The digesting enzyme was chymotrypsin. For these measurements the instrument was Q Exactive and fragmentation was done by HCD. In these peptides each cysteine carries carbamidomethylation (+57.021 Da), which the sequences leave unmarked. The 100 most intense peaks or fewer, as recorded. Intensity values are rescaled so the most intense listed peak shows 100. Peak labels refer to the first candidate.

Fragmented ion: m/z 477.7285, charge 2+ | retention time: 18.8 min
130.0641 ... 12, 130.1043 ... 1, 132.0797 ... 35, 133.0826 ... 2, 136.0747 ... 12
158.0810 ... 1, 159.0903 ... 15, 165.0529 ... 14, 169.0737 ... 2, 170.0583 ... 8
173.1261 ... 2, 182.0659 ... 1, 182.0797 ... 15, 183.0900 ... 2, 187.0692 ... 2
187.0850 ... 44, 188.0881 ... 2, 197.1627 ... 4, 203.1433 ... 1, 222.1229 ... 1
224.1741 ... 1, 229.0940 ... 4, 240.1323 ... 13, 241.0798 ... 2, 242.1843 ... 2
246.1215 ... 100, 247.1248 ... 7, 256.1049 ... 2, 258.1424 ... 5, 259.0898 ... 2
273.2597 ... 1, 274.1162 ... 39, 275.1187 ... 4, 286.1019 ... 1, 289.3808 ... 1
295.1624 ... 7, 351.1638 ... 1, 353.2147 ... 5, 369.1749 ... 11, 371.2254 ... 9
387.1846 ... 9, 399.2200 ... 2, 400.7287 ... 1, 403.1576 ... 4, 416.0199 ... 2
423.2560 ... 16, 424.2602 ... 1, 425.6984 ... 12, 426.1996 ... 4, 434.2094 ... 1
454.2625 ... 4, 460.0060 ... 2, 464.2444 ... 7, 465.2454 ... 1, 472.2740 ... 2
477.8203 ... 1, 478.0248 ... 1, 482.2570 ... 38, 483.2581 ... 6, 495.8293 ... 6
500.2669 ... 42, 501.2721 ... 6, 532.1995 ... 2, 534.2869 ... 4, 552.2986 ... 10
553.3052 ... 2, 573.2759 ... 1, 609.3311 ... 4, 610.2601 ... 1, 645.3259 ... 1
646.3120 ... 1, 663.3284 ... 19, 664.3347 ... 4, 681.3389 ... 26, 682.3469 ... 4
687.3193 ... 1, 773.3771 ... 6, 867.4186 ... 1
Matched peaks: y1 +Y = 182.08; y2 +L = 295.16; y3 +K = 423.26; y4 +E = 552.30; y5 +E = 681.34; y6 +W = 867.42; y6^2 = 434.21; b2 +SW = 274.12; b3 +E = 403.16; b4 +E = 532.20; b6 +KL = 773.38; y4-18 = 534.29; y5-18 = 663.33; y6-17^2 = 425.70; b2-18 = 256.10; a2 = 246.12; EK-18 internal = 240.13; EE-18 internal = 241.08; KL internal = 242.18; EK internal = 258.14; EE internal = 259.09; EKL-18 internal = 353.21; EEK-18 internal = 369.17; EKL internal = 371.23; EEK internal = 387.18; EEKL internal = 500.27; imm(Y) = 136.07; imm(W) = 159.09; a2 isotope = 247.12; b2 isotope = 275.12; y3 isotope = 424.26; y6-17^2 isotope = 426.20; EEKL internal isotope = 501.27; y4 isotope = 553.31; y5-18 isotope = 664.33; y5 isotope = 682.35
Peptide candidates: {"SWEEKLY": "99%"}
Formula: C45H63N9O14
Precursor error: -7.3 ppm
Matched intensity: 65%
Precursor neutral mass: 953.442 Da